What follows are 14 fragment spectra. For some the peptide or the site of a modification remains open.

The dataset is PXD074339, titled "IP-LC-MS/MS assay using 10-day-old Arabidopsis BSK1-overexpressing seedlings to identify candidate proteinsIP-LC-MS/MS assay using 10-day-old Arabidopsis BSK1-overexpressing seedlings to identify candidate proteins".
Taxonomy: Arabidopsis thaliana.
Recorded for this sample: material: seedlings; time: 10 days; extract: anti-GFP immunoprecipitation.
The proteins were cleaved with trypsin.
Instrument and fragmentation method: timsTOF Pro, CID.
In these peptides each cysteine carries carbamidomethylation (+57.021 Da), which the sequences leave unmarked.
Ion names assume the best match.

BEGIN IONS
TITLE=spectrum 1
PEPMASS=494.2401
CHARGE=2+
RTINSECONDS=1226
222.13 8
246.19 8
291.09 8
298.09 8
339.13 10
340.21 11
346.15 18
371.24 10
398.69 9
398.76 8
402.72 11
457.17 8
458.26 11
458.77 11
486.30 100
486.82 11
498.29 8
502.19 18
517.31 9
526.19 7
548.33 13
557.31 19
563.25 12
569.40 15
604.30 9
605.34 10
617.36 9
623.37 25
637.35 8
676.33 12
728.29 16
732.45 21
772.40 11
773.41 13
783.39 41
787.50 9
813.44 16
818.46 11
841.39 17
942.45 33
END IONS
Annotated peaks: -
Match: no peptide assigned

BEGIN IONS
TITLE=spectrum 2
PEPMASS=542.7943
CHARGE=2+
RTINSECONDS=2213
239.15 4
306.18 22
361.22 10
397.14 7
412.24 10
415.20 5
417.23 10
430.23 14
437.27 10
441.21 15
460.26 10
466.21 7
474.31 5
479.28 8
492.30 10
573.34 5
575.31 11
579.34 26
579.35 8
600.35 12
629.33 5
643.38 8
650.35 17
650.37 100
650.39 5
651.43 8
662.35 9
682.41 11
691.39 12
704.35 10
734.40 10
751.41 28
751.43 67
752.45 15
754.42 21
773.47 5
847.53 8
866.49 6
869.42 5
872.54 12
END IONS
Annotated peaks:
579.34	y(5)
650.35	y(6)
662.35	b(7)
Match: TGLYAVGFTR - more likely than not, 65%

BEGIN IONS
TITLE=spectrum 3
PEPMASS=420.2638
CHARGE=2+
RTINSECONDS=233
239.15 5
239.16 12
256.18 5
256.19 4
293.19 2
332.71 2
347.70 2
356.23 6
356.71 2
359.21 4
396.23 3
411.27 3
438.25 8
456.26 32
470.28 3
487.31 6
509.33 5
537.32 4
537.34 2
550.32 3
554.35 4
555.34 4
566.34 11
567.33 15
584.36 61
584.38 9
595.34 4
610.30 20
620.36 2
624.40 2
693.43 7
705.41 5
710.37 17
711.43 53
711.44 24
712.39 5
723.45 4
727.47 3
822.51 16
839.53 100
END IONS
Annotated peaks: -
Match: unidentified

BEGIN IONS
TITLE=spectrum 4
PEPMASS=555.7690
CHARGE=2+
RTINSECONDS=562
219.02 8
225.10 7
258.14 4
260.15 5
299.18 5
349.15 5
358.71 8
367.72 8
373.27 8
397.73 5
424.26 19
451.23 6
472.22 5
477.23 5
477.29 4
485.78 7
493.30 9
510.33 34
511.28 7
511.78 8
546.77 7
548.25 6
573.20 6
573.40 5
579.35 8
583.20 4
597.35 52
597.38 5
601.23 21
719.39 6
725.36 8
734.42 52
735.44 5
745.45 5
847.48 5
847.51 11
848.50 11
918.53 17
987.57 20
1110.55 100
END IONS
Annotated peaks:
358.71	y(6)-H2O++
546.77	parent-H2O++
734.42	y(6)
Match: MMNKDSEKK - less likely, 35%

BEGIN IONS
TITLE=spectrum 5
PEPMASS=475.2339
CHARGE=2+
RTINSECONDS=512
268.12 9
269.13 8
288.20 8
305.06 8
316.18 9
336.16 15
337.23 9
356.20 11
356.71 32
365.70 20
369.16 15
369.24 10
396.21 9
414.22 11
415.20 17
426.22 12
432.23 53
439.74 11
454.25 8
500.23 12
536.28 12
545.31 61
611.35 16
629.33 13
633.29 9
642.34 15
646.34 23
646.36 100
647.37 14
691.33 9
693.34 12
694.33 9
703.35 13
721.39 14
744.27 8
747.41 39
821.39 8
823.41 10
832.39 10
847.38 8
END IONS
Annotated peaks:
316.18	int TTI
432.23	y(3)
500.23	b(5)-H2O
545.31	y(4)
629.33	y(5)-NH3
646.36	y(5)
747.41	y(6)
Match: DSTTIQER - more likely than not, 80%

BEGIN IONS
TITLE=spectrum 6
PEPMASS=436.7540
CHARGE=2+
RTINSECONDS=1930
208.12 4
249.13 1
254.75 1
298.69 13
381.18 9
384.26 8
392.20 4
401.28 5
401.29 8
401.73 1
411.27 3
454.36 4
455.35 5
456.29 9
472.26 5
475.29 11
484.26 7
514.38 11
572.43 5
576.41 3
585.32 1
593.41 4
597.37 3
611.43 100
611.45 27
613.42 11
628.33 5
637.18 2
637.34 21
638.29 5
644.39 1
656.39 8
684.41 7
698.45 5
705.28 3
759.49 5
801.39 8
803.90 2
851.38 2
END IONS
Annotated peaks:
384.26	y(3)-NH3
401.28	y(3)
514.38	y(4)
611.43	y(5)
Match: TCPLLLR - about even, 45%

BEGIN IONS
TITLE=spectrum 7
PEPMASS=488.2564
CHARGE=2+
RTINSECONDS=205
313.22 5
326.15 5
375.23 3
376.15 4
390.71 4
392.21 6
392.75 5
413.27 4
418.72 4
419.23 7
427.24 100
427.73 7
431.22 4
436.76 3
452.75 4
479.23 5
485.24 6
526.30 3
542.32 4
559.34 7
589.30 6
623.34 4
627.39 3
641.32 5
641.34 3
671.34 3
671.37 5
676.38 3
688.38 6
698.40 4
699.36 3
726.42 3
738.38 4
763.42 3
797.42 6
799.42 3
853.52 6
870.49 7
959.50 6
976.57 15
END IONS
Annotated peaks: -
Match: unassigned

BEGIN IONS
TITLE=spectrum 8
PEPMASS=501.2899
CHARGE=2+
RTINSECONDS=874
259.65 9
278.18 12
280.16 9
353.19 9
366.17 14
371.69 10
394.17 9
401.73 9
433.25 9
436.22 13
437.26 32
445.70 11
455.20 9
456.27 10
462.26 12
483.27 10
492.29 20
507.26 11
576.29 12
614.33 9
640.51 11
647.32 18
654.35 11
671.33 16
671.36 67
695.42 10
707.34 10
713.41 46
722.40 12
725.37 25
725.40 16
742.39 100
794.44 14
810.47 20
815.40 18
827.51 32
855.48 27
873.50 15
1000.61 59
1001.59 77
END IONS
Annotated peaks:
371.69	b(7)++
437.26	y(8)++
492.29	parent-H2O++
671.36	b(6)
742.39	b(7)
855.48	b(8)
873.50	y(8)
Match: QSLRADAIK - less likely, 30%

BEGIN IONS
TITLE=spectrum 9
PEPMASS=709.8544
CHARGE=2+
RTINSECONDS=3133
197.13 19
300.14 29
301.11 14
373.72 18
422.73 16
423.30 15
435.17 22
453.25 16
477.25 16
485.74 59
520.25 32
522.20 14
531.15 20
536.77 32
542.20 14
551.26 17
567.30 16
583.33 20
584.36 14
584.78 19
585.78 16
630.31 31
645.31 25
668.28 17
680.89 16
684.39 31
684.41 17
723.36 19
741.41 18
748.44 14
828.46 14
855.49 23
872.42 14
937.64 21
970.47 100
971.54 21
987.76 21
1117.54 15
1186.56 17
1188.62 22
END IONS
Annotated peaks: -
Match: none found

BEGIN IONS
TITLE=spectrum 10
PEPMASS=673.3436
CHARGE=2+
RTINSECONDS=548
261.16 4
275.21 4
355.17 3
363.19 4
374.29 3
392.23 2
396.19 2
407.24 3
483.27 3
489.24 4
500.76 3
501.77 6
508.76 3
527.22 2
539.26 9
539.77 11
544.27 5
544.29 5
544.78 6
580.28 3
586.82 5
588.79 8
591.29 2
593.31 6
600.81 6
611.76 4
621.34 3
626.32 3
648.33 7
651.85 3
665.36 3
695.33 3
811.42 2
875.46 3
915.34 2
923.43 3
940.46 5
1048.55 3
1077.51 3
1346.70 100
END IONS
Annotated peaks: -
Match: no reliable match

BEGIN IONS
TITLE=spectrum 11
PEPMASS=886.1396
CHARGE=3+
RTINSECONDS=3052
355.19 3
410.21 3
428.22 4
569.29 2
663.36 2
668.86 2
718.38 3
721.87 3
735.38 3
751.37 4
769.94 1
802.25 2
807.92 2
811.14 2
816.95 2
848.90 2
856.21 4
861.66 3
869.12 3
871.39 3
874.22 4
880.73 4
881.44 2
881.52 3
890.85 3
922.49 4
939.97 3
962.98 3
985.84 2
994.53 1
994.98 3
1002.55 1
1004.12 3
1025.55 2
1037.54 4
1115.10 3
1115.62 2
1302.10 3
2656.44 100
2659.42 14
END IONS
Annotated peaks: -
Match: unassigned

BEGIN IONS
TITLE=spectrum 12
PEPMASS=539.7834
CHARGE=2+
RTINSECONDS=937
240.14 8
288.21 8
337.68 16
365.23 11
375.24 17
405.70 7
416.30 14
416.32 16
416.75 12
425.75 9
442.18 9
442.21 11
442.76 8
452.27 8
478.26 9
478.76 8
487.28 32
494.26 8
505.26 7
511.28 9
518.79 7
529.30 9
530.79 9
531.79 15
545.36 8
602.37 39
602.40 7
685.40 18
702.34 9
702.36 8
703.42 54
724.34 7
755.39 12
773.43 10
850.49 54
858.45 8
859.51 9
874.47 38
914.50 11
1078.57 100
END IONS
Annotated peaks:
288.21	y(2)
416.30	y(3)
425.75	y(7)++
511.28	y(9)++
530.79	parent-H2O++
602.37	y(5)
703.42	y(6)
850.49	y(7)
1078.57	parent
Match: GGNFTGEKLR - highly likely, 95%

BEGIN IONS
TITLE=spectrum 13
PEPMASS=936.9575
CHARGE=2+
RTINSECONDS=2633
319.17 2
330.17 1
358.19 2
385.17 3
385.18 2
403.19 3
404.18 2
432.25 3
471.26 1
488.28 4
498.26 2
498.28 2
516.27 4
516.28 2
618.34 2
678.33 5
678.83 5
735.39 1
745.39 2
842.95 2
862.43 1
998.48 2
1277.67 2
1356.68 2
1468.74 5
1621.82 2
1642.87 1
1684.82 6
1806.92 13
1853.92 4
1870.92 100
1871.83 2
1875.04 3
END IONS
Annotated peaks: -
Match: no peptide assigned

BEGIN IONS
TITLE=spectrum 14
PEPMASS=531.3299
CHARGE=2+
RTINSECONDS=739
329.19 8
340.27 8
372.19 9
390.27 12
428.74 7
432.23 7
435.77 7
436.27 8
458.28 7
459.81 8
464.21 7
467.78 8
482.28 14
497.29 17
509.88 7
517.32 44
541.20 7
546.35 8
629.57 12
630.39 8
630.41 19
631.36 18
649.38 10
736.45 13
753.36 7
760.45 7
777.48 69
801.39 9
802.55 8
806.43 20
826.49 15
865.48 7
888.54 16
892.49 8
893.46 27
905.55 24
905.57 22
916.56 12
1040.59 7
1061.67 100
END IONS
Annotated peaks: -
Match: unassigned